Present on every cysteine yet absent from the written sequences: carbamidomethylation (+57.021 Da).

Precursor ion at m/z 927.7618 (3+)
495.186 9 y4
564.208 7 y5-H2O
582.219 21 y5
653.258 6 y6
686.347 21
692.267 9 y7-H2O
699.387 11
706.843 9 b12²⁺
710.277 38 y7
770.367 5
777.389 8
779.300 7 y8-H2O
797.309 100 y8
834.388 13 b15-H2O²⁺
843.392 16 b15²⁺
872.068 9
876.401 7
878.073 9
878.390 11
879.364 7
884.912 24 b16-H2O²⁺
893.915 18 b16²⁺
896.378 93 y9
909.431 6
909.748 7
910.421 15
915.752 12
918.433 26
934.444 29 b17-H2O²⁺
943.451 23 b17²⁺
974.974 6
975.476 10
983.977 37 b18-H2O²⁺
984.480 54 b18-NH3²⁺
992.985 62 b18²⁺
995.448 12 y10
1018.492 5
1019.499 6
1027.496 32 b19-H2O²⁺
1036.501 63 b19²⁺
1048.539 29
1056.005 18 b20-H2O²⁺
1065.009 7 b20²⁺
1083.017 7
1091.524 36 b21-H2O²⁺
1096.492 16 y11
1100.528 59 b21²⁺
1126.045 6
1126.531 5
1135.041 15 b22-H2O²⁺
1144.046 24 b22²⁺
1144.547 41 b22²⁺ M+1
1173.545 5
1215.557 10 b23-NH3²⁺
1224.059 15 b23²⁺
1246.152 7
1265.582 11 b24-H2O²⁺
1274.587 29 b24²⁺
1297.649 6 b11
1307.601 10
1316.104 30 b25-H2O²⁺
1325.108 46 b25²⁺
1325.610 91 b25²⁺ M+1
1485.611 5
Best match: TIVFNTNHQELDGSETVVSGASCTTN (high, 99%)
Elemental formula: C114H181N33O46S; Error: +2.7 ppm; Cleavages seen: 13 of 25; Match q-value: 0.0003; Neutral mass: 2780.264 Da; Cleavage: one end was not made by the enzyme; Residues the ladder does not order: T1-L11, G13-E15

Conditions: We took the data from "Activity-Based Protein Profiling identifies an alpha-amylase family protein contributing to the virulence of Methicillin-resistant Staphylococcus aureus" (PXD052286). Species sampled: Staphylococcus aureus. Recorded for this sample: strain: USA300 JE2; material: cells; medium: tryptic soy agar with 100 mM MgCl2; time: 24 h growth; extract: streptavidin enrichment of probe-labelled proteins. Protease for the digest: trypsin. Which instrument and fragmentation? LTQ Orbitrap and CID.